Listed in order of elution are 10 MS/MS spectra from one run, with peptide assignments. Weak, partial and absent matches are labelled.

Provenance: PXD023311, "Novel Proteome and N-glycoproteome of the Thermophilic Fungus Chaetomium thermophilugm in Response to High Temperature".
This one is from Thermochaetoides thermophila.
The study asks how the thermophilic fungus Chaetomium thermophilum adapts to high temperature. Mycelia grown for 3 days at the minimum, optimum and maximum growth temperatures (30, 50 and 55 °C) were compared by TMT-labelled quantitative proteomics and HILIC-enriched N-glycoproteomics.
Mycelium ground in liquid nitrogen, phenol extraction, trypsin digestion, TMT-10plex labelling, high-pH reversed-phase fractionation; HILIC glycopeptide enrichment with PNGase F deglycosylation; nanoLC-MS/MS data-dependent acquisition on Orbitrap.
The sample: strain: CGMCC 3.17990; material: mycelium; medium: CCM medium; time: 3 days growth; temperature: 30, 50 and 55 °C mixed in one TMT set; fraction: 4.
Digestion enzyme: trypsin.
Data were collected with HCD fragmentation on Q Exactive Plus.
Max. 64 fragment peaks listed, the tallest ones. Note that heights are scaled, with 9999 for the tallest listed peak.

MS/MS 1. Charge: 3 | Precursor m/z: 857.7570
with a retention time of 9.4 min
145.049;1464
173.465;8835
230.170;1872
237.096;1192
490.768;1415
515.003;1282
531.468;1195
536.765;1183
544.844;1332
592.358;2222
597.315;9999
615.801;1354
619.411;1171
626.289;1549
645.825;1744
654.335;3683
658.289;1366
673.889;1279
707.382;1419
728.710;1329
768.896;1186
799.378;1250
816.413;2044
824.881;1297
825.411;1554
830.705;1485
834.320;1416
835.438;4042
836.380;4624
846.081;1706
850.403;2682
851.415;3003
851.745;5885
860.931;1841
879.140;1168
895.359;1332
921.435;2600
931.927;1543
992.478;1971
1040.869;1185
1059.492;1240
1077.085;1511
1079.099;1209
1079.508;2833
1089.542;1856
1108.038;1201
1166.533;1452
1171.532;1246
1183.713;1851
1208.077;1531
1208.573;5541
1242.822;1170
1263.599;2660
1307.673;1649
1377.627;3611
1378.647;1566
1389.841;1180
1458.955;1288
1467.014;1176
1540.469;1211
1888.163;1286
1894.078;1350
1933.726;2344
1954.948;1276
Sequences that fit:
1. [TMT6plex]-SHNRPASVDNPSSAASTQTGNSR with an M+1 precursor, 90%
Matched intensity: 39%
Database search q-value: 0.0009
Protein's organism: Chaetomium thermophilum
Residues whose order the peaks leave open: S1-D9, S16-R23
What each peak is:
145.049;1464 unknown
173.465;8835 unknown
230.170;1872 whole tag
237.096;1192 unknown
490.768;1415 unknown
515.003;1282 unknown
531.468;1195 unknown
536.765;1183 unknown
544.844;1332 unknown
592.358;2222 unknown
597.315;9999 b9(2+)
615.801;1354 unknown
619.411;1171 unknown
626.289;1549 unknown
645.825;1744 b10-17(2+)
654.335;3683 b10(2+)
658.289;1366 unknown
673.889;1279 unknown
707.382;1419 b4-17
728.710;1329 unknown
768.896;1186 unknown
799.378;1250 unknown
816.413;2044 b14-18(2+)
824.881;1297 unknown
825.411;1554 b14(2+)
830.705;1485 unknown
834.320;1416 unknown
835.438;4042 unknown
836.380;4624 unknown
846.081;1706 unknown
850.403;2682 y8
851.415;3003 parent-18(3+)
851.745;5885 parent-17(3+)
860.931;1841 b15(2+)
879.140;1168 unknown
895.359;1332 unknown
921.435;2600 y9
931.927;1543 unknown
992.478;1971 y10
1040.869;1185 unknown
1059.492;1240 unknown
1077.085;1511 unknown
1079.099;1209 unknown
1079.508;2833 y11
1089.542;1856 unknown
1108.038;1201 unknown
1166.533;1452 y12
1171.532;1246 unknown
1183.713;1851 unknown
1208.077;1531 unknown
1208.573;5541 unknown
1242.822;1170 unknown
1263.599;2660 y13
1307.673;1649 b10
1377.627;3611 y14
1378.647;1566 unknown
1389.841;1180 unknown
1458.955;1288 unknown
1467.014;1176 unknown
1540.469;1211 unknown
1888.163;1286 unknown
1894.078;1350 unknown
1933.726;2344 unknown
1954.948;1276 unknown

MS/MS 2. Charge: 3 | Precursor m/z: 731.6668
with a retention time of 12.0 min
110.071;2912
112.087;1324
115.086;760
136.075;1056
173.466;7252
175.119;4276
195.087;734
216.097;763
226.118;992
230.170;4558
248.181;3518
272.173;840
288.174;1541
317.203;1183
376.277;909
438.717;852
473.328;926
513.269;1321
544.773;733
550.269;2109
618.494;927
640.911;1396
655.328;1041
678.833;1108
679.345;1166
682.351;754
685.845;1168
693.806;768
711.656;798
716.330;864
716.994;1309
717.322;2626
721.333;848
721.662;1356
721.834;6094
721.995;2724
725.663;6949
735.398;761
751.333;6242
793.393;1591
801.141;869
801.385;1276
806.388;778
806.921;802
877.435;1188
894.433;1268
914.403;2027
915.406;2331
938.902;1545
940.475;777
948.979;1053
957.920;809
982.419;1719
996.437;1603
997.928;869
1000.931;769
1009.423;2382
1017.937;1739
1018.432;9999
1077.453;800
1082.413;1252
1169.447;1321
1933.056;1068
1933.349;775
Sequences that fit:
1. [TMT6plex]-STSSSNTLSPNDNNSSSSR with a sodium ion in place of a proton (+21.982 Da) (unlocalised), 40%
What each peak is:
110.071;2912 unknown
112.087;1324 immonium R-17
115.086;760 unknown
136.075;1056 unknown
173.466;7252 unknown
175.119;4276 y1
195.087;734 unknown
216.097;763 unknown
226.118;992 unknown
230.170;4558 whole tag
248.181;3518 unknown
272.173;840 unknown
288.174;1541 unknown
317.203;1183 b1
376.277;909 unknown
438.717;852 unknown
473.328;926 unknown
513.269;1321 unknown
544.773;733 unknown
550.269;2109 unknown
618.494;927 unknown
640.911;1396 unknown
655.328;1041 unknown
678.833;1108 unknown
679.345;1166 b5
682.351;754 unknown
685.845;1168 unknown
693.806;768 unknown
711.656;798 unknown
716.330;864 unknown
716.994;1309 unknown
717.322;2626 unknown
721.333;848 unknown
721.662;1356 unknown
721.834;6094 unknown
721.995;2724 unknown
725.663;6949 parent-18(3+)
735.398;761 unknown
751.333;6242 y7
793.393;1591 b6
801.141;869 unknown
801.385;1276 unknown
806.388;778 unknown
806.921;802 unknown
877.435;1188 unknown
894.433;1268 b7
914.403;2027 unknown
915.406;2331 unknown
938.902;1545 y18(2+)
940.475;777 unknown
948.979;1053 unknown
957.920;809 unknown
982.419;1719 unknown
996.437;1603 unknown
997.928;869 unknown
1000.931;769 unknown
1009.423;2382 unknown
1017.937;1739 unknown
1018.432;9999 unknown
1077.453;800 unknown
1082.413;1252 y10-17
1169.447;1321 y11-17
1933.056;1068 unknown
1933.349;775 unknown

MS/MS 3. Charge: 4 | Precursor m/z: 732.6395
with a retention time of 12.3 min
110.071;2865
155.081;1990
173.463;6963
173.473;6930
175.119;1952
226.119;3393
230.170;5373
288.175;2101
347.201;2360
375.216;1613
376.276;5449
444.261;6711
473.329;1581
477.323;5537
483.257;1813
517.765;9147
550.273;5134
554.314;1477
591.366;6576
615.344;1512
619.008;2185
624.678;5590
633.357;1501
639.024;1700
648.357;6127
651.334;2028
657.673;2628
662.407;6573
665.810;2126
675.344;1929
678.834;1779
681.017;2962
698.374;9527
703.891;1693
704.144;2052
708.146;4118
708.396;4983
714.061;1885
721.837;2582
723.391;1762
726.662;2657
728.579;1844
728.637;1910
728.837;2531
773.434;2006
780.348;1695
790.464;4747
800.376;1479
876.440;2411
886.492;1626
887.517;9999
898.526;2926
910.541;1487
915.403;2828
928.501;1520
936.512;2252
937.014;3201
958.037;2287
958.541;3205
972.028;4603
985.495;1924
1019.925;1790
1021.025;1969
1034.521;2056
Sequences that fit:
1. [TMT6plex]-RHPESES[Phospho]PK[TMT6plex]GPTQAPGAANTK[TMT6plex], 98%
Matched intensity: 51%
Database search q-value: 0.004
Protein's organism: Chaetomium thermophilum
Residues whose order the peaks leave open: R1-E4, S5-E6, P8-Q13, G16-A17
What each peak is:
110.071;2865 immonium H
155.081;1990 internal-GP
173.463;6963 unknown
173.473;6930 unknown
175.119;1952 unknown
226.119;3393 internal-APG
230.170;5373 whole tag
288.175;2101 unknown
347.201;2360 unknown
375.216;1613 b4(2+)
376.276;5449 y1
444.261;6711 y7(2+)
473.329;1581 unknown
477.323;5537 y2
483.257;1813 b6(2+)
517.765;9147 b7-98(2+)
550.273;5134 unknown
554.314;1477 unknown
591.366;6576 y3
615.344;1512 unknown
619.008;2185 unknown
624.678;5590 unknown
633.357;1501 unknown
639.024;1700 unknown
648.357;6127 unknown
651.334;2028 unknown
657.673;2628 unknown
662.407;6573 y4
665.810;2126 unknown
675.344;1929 unknown
678.834;1779 unknown
681.017;2962 b14(3+)
698.374;9527 unknown
703.891;1693 unknown
704.144;2052 unknown
708.146;4118 parent-98(4+)
708.396;4983 parent-98(4+)+i
714.061;1885 unknown
721.837;2582 unknown
723.391;1762 unknown
726.662;2657 unknown
728.579;1844 unknown
728.637;1910 unknown
728.837;2531 unknown
773.434;2006 y6-17
780.348;1695 unknown
790.464;4747 y6
800.376;1479 unknown
876.440;2411 unknown
886.492;1626 unknown
887.517;9999 y7
898.526;2926 y14(2+)
910.541;1487 unknown
915.403;2828 unknown
928.501;1520 unknown
936.512;2252 b13-98(2+)
937.014;3201 b13-98(2+)+i
958.037;2287 unknown
958.541;3205 y8
972.028;4603 b14-98(2+)
985.495;1924 b13(2+)
1019.925;1790 unknown
1021.025;1969 b14(2+)
1034.521;2056 b7-98

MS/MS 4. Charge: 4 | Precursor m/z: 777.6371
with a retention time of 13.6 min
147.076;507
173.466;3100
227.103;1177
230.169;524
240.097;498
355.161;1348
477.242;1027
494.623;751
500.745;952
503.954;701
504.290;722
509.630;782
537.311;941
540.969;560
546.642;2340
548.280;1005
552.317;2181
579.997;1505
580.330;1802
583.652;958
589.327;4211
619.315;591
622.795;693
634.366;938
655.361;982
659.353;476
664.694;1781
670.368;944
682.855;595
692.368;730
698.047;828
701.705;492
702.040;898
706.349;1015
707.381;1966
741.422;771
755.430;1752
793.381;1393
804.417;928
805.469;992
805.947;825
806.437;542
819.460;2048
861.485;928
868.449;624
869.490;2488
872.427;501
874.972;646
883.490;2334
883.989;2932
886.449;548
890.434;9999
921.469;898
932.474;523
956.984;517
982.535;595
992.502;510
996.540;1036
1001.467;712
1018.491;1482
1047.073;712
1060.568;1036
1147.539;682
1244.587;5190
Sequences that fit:
1. [TMT6plex]-S[Phospho]PSRPRPPPTPQQQPEQPSSAAGASSR, 70%
2. [TMT6plex]-SPS[Phospho]RPRPPPTPQQQPEQPSSAAGASSR, 5%
3. [TMT6plex]-SPSRPRPPPT[Phospho]PQQQPEQPSSAAGASSR, 5%
Protein's organism: Chaetomium thermophilum
What each peak is (top candidate):
147.076;507 unknown
173.466;3100 unknown
227.103;1177 internal-PE
230.169;524 whole tag
240.097;498 unknown
355.161;1348 internal-QPE
477.242;1027 y5
494.623;751 unknown
500.745;952 y11-18(2+)
503.954;701 unknown
504.290;722 unknown
509.630;782 unknown
537.311;941 unknown
540.969;560 unknown
546.642;2340 unknown
548.280;1005 y6
552.317;2181 unknown
579.997;1505 unknown
580.330;1802 unknown
583.652;958 unknown
589.327;4211 unknown
619.315;591 y7
622.795;693 y13(2+)
634.366;938 unknown
655.361;982 unknown
659.353;476 unknown
664.694;1781 unknown
670.368;944 unknown
682.855;595 b10-18(2+)
692.368;730 unknown
698.047;828 unknown
701.705;492 unknown
702.040;898 unknown
706.349;1015 y8
707.381;1966 unknown
741.422;771 unknown
755.430;1752 b12-98(2+)
793.381;1393 y9
804.417;928 b12(2+)
805.469;992 unknown
805.947;825 unknown
806.437;542 unknown
819.460;2048 b13-98(2+)
861.485;928 unknown
868.449;624 b13(2+)
869.490;2488 unknown
872.427;501 y10-18
874.972;646 unknown
883.490;2334 b14-98(2+)
883.989;2932 b14-98(2+)+i
886.449;548 unknown
890.434;9999 y10
921.469;898 unknown
932.474;523 b14(2+)
956.984;517 unknown
982.535;595 unknown
992.502;510 unknown
996.540;1036 b16-98(2+)
1001.467;712 y11-17
1018.491;1482 y11
1047.073;712 unknown
1060.568;1036 b17-98(2+)
1147.539;682 y12
1244.587;5190 y13

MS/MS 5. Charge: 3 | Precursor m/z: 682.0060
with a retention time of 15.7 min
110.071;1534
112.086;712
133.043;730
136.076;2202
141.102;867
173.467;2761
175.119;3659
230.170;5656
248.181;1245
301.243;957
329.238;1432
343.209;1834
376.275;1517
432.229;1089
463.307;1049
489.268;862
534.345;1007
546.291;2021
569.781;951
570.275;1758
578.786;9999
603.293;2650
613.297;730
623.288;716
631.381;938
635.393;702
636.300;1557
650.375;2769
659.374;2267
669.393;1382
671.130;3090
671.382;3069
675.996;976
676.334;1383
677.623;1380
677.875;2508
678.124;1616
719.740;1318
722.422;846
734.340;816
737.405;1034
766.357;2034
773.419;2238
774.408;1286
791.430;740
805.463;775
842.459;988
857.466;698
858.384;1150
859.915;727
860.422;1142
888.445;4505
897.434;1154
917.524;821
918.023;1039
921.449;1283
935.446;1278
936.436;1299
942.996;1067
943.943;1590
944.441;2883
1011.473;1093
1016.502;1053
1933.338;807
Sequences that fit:
1. [TMT6plex]-VC[Carbamidomethyl]GLNN[Deamidated]QNC[Carbamidomethyl]SPARPAR, 99%
Matched intensity: 50%
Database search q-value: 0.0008
Protein's organism: Chaetomium thermophilum
Residues whose order the peaks leave open: N8-R13, P14-A15
What each peak is:
110.071;1534 unknown
112.086;712 immonium R-17
133.043;730 immonium C(cam)
136.076;2202 unknown
141.102;867 unknown
173.467;2761 unknown
175.119;3659 y1
230.170;5656 whole tag
248.181;1245 unknown
301.243;957 a1
329.238;1432 b1
343.209;1834 y3
376.275;1517 unknown
432.229;1089 unknown
463.307;1049 unknown
489.268;862 b2
534.345;1007 unknown
546.291;2021 b3
569.781;951 y10-18(2+)
570.275;1758 y10-17(2+)
578.786;9999 y10(2+)
603.293;2650 unknown
613.297;730 unknown
623.288;716 unknown
631.381;938 a4
635.393;702 unknown
636.300;1557 y11(2+)
650.375;2769 y6-17
659.374;2267 b4
669.393;1382 unknown
671.130;3090 unknown
671.382;3069 unknown
675.996;976 parent-18(3+)
676.334;1383 parent-17(3+)
677.623;1380 unknown
677.875;2508 unknown
678.124;1616 unknown
719.740;1318 unknown
722.422;846 unknown
734.340;816 unknown
737.405;1034 y7-17
766.357;2034 unknown
773.419;2238 b5
774.408;1286 unknown
791.430;740 unknown
805.463;775 unknown
842.459;988 unknown
857.466;698 unknown
858.384;1150 y15(2+)
859.915;727 unknown
860.422;1142 unknown
888.445;4505 b6
897.434;1154 y8-17
917.524;821 unknown
918.023;1039 unknown
921.449;1283 unknown
935.446;1278 b15(2+)
936.436;1299 unknown
942.996;1067 unknown
943.943;1590 unknown
944.441;2883 unknown
1011.473;1093 y9-17
1016.502;1053 b7
1933.338;807 unknown

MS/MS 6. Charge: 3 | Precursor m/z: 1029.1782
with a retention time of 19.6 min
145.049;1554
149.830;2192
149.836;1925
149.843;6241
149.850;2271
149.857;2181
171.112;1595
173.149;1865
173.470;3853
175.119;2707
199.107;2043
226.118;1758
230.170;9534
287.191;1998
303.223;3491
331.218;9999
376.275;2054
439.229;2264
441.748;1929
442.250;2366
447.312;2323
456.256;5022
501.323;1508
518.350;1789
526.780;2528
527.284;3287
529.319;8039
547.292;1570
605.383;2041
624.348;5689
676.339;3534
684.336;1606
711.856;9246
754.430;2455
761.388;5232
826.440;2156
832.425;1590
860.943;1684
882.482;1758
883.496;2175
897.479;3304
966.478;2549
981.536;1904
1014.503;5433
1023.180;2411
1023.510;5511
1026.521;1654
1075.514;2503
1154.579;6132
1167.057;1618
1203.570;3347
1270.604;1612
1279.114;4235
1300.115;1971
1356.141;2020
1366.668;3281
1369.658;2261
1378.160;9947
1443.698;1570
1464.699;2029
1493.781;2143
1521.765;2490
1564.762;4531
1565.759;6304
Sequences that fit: not identified

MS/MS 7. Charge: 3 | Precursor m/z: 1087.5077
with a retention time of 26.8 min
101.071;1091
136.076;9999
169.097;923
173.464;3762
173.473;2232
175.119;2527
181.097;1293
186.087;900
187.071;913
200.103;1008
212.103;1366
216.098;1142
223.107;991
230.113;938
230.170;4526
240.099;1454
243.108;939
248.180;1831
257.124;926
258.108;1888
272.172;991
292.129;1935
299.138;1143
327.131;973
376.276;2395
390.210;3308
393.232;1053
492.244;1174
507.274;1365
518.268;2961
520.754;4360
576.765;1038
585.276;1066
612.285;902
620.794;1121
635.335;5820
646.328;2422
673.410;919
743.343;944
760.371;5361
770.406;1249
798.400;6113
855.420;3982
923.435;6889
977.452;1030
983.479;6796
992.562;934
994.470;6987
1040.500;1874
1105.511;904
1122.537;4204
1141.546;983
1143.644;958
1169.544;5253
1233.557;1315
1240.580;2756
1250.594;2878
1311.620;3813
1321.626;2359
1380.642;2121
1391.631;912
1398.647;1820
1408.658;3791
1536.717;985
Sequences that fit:
1. [TMT6plex]-YNQYGQGEAASYYQSAQQAYNQQSQR, 99%
Matched intensity: 81%
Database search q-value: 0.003
Protein's organism: Chaetomium thermophilum
Residues whose order the peaks leave open: S24-Q25
What each peak is:
101.071;1091 immonium Q
136.076;9999 immonium Y
169.097;923 unknown
173.464;3762 unknown
173.473;2232 unknown
175.119;2527 y1
181.097;1293 unknown
186.087;900 internal-GQ
187.071;913 internal-GE
200.103;1008 internal-AQ
212.103;1366 internal-AAS-18
216.098;1142 internal-QS
223.107;991 unknown
230.113;938 internal-AAS
230.170;4526 whole tag
240.099;1454 internal-GEA-18
243.108;939 internal-NQ
248.180;1831 unknown
257.124;926 internal-QQ
258.108;1888 internal-GEA
272.172;991 unknown
292.129;1935 internal-QY
299.138;1143 unknown
327.131;973 unknown
376.276;2395 unknown
390.210;3308 y3
393.232;1053 b1
492.244;1174 unknown
507.274;1365 b2
518.268;2961 y4
520.754;4360 unknown
576.765;1038 unknown
585.276;1066 unknown
612.285;902 unknown
620.794;1121 unknown
635.335;5820 b3
646.328;2422 y5
673.410;919 unknown
743.343;944 y6-17
760.371;5361 y6
770.406;1249 a4
798.400;6113 b4
855.420;3982 b5
923.435;6889 y7
977.452;1030 y8-17
983.479;6796 b6
992.562;934 unknown
994.470;6987 y8
1040.500;1874 b7
1105.511;904 y9-17
1122.537;4204 y9
1141.546;983 a8
1143.644;958 unknown
1169.544;5253 b8
1233.557;1315 y10-17
1240.580;2756 b9
1250.594;2878 y10
1311.620;3813 b10
1321.626;2359 y11
1380.642;2121 b11-18
1391.631;912 y12-17
1398.647;1820 b11
1408.658;3791 y12
1536.717;985 y13

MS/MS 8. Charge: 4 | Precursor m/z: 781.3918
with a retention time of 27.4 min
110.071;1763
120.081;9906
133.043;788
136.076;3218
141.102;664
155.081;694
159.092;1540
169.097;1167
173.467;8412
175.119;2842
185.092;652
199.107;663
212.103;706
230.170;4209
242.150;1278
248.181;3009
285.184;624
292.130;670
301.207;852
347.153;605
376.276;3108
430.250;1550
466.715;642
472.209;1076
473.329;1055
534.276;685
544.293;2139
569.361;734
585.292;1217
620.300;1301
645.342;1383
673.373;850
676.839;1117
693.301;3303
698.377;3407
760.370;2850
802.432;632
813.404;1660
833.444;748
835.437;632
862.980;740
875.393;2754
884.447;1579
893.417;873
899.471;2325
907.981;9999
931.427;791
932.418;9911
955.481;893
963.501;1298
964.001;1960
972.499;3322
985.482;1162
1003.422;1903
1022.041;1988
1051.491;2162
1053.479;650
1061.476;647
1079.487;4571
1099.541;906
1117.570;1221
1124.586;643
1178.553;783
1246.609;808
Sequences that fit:
1. [TMT6plex]-AENTDN[Deamidated]GFVEPNK[TMT6plex]FNTADIIC[Carbamidomethyl]HR with an M+1 precursor, 90%
Matched intensity: 65%
Protein's organism: Chaetomium thermophilum
Residues whose order the peaks leave open: P11-N12, C21-H22
What each peak is:
110.071;1763 immonium H
120.081;9906 immonium F
133.043;788 immonium C(cam)
136.076;3218 unknown
141.102;664 unknown
155.081;694 unknown
159.092;1540 unknown
169.097;1167 unknown
173.467;8412 unknown
175.119;2842 y1
185.092;652 unknown
199.107;663 unknown
212.103;706 internal-PN
230.170;4209 whole tag
242.150;1278 unknown
248.181;3009 unknown
285.184;624 unknown
292.130;670 unknown
301.207;852 b1
347.153;605 unknown
376.276;3108 unknown
430.250;1550 b2
466.715;642 unknown
472.209;1076 y3
473.329;1055 unknown
534.276;685 unknown
544.293;2139 b3
569.361;734 internal-PNK[TMT6plex]
585.292;1217 y4
620.300;1301 unknown
645.342;1383 b4
673.373;850 unknown
676.839;1117 unknown
693.301;3303 unknown
698.377;3407 y5
760.370;2850 b5
802.432;632 y11(2+)
813.404;1660 y6
833.444;748 unknown
835.437;632 unknown
862.980;740 unknown
875.393;2754 b6
884.447;1579 y7
893.417;873 unknown
899.471;2325 y13-17(2+)
907.981;9999 y13(2+)
931.427;791 unknown
932.418;9911 b7
955.481;893 unknown
963.501;1298 y14-18(2+)
964.001;1960 y14-18(2+)+i
972.499;3322 y14(2+)
985.482;1162 y8
1003.422;1903 unknown
1022.041;1988 y15(2+)
1051.491;2162 a8
1053.479;650 unknown
1061.476;647 b8-18
1079.487;4571 b8
1099.541;906 y9
1117.570;1221 unknown
1124.586;643 unknown
1178.553;783 b9
1246.609;808 y10

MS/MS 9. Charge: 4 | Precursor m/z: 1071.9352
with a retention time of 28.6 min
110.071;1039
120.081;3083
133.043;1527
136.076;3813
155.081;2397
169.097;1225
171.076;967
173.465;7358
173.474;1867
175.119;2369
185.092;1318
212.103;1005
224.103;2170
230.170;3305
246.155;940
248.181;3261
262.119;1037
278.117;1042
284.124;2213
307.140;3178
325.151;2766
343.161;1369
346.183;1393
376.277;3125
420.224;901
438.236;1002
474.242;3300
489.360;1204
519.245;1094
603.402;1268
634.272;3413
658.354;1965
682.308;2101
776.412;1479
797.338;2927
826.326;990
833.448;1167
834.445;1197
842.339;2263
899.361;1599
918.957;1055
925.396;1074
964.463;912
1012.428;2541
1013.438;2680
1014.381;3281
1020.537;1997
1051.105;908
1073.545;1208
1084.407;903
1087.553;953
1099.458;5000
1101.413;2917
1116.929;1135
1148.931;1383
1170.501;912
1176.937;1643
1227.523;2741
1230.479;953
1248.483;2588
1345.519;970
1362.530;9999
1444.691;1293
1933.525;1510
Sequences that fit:
1. [TMT6plex]-EC[Carbamidomethyl]YC[Carbamidomethyl]GN[Deamidated]SFNPGSTLVAPGEC[Carbamidomethyl]SM[Oxidation]TC[Carbamidomethyl]MGASSQYC[Carbamidomethyl]GAGNR with an M+1 precursor, 90%
Matched intensity: 59%
Protein's organism: Chaetomium thermophilum
Residues whose order the peaks leave open: E1-C2, P10-A16, P17-M25, G33-A34, G35-N36
What each peak is:
110.071;1039 unknown
120.081;3083 immonium F
133.043;1527 immonium C(cam)
136.076;3813 immonium Y
155.081;2397 internal-PG
169.097;1225 internal-AP
171.076;967 unknown
173.465;7358 unknown
173.474;1867 unknown
175.119;2369 y1
185.092;1318 unknown
212.103;1005 internal-NP
224.103;2170 unknown
230.170;3305 whole tag
246.155;940 unknown
248.181;3261 unknown
262.119;1037 internal-FN
278.117;1042 unknown
284.124;2213 internal-PGE
307.140;3178 unknown
325.151;2766 unknown
343.161;1369 internal-PGST
346.183;1393 y3
376.277;3125 unknown
420.224;901 unknown
438.236;1002 unknown
474.242;3300 y5
489.360;1204 unknown
519.245;1094 b2
603.402;1268 unknown
634.272;3413 y6
658.354;1965 unknown
682.308;2101 b3
776.412;1479 unknown
797.338;2927 y7
826.326;990 unknown
833.448;1167 unknown
834.445;1197 unknown
842.339;2263 b4
899.361;1599 b5
918.957;1055 unknown
925.396;1074 y8
964.463;912 unknown
1012.428;2541 y9
1013.438;2680 y9+i
1014.381;3281 b6
1020.537;1997 unknown
1051.105;908 unknown
1073.545;1208 unknown
1084.407;903 unknown
1087.553;953 unknown
1099.458;5000 y10
1101.413;2917 b7
1116.929;1135 y21-64(2+)
1148.931;1383 y21(2+)
1170.501;912 y11
1176.937;1643 unknown
1227.523;2741 y12
1230.479;953 b8-18
1248.483;2588 b8
1345.519;970 unknown
1362.530;9999 b9
1444.691;1293 unknown
1933.525;1510 unknown

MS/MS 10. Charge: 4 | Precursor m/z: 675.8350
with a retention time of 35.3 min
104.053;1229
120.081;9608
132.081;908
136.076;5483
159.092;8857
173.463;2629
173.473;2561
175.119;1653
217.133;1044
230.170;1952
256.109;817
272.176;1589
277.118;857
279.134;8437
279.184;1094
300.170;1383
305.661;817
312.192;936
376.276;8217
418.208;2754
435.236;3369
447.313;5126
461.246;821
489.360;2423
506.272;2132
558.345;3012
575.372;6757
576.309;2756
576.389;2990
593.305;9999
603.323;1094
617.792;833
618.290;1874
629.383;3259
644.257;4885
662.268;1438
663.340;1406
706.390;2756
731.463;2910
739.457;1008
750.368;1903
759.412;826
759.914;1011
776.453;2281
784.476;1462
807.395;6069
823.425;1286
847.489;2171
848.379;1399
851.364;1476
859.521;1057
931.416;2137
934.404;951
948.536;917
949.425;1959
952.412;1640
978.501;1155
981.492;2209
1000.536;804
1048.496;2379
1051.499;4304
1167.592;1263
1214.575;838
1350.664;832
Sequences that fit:
1. [TMT6plex]-NNC[Carbamidomethyl]TETVWLWSVGTNISAPYR with an M+3 precursor, 95%
Matched intensity: 32%
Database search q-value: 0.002
Protein's organism: Chaetomium thermophilum
Residues whose order the peaks leave open: N1-C3, T4-E5, W8-V12, T14-N15, P19-Y20
What each peak is:
104.053;1229 unknown
120.081;9608 unknown
132.081;908 unknown
136.076;5483 immonium Y
159.092;8857 immonium W
173.463;2629 unknown
173.473;2561 unknown
175.119;1653 y1
217.133;1044 unknown
230.170;1952 whole tag
256.109;817 unknown
272.176;1589 unknown
277.118;857 unknown
279.134;8437 unknown
279.184;1094 unknown
300.170;1383 unknown
305.661;817 unknown
312.192;936 unknown
376.276;8217 unknown
418.208;2754 y3-17
435.236;3369 y3
447.313;5126 unknown
461.246;821 y8(2+)
489.360;2423 unknown
506.272;2132 y4
558.345;3012 unknown
575.372;6757 unknown
576.309;2756 unknown
576.389;2990 unknown
593.305;9999 y5
603.323;1094 unknown
617.792;833 unknown
618.290;1874 b3
629.383;3259 unknown
644.257;4885 unknown
662.268;1438 unknown
663.340;1406 unknown
706.390;2756 y6
731.463;2910 unknown
739.457;1008 unknown
750.368;1903 unknown
759.412;826 unknown
759.914;1011 unknown
776.453;2281 unknown
784.476;1462 unknown
807.395;6069 unknown
823.425;1286 unknown
847.489;2171 unknown
848.379;1399 b5
851.364;1476 unknown
859.521;1057 unknown
931.416;2137 b6-18
934.404;951 unknown
948.536;917 unknown
949.425;1959 b6
952.412;1640 unknown
978.501;1155 y9
981.492;2209 y17-17(2+)
1000.536;804 unknown
1048.496;2379 b7
1051.499;4304 unknown
1167.592;1263 unknown
1214.575;838 unknown
1350.664;832 unknown